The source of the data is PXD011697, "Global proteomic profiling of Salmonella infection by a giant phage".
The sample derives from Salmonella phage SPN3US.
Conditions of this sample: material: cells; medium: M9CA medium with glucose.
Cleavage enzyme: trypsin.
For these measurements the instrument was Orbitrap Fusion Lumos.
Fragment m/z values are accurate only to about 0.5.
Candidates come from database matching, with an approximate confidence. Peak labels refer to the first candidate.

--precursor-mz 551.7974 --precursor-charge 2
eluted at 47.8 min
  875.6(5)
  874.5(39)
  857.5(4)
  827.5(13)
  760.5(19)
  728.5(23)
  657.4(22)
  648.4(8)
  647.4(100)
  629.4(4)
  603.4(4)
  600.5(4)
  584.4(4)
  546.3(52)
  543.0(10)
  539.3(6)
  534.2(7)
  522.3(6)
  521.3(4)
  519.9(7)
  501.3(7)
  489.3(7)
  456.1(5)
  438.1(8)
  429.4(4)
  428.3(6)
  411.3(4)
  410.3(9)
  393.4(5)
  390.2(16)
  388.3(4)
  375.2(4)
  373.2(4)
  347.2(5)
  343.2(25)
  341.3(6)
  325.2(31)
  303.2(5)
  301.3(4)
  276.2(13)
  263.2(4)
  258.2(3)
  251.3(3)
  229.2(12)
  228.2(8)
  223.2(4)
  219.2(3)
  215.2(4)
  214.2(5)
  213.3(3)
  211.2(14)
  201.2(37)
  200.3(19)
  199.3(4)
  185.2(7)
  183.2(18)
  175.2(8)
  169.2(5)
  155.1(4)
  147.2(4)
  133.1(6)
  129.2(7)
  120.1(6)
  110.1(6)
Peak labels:
175.2,y1
201.2,a2
211.2,b2-H2O
228.2,y2-H2O
229.2,b2
303.2,y3
325.2,b3-H2O
343.2,b3
373.2,y4-NH3
390.2,y4
428.3,a4
489.3,y5
539.3,b5-H2O
543.0,p-H2O++
546.3,y6
629.4,y7-H2O
647.4,y7
648.4,y7 isotope
760.5,y8
874.5,y9
875.6,y9 isotope
Candidates: {"EVNITGVSGAR": "99%"}
Modifications: none | Precursor error: +2.2 ppm | Share of listed intensity explained: 59% | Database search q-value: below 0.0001 | Organism: Salmonella phage | Stretches of unproven order: E1-V2, G9-A10